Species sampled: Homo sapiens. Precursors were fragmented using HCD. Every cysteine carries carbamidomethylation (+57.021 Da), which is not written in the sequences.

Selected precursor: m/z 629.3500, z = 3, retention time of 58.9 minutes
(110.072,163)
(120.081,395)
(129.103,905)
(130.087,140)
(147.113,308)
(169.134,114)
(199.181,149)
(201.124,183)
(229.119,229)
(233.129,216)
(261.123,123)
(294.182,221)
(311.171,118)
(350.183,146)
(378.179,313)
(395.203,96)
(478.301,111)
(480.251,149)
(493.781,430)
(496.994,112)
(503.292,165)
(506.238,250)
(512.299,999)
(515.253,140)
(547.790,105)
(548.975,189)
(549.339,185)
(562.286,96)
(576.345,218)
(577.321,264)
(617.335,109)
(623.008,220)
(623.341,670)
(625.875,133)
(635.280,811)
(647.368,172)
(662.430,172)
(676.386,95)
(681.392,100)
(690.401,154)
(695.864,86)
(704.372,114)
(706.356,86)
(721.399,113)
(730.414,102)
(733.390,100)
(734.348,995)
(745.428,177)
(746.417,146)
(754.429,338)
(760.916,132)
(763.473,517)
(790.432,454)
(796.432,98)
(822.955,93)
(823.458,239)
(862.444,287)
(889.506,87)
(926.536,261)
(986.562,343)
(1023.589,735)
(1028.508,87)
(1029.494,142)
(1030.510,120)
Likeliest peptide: LQHQEVKPYTLALAFK, highly likely
Mods: none; Precursor error: -9.5 ppm; Intensity explained: 47%; Observed mass: 1885.028 Da; Stretches of unproven order: L1-Q2, L13-A14
Peak assignments:
y1	147.11
y2	294.18
y4	478.30
y5	549.34
y6	662.43
y7	763.47
y8	926.54
y9	1023.59
y9(2+)	512.30
y10(2+)	576.35
y11(2+)	625.88
y12(2+)	690.40
y13(2+)	754.43
y14(2+)	822.96
y14(3+)	548.98
y1-18	129.10
y1-17	130.09
y9-18(2+)	503.29
y12-18(2+)	681.39
y13-18(2+)	745.43
int(EV-28)	201.12
int(EV)	229.12
int(PY-28)	233.13
int(PY)	261.12
immonium H	110.07
immonium F	120.08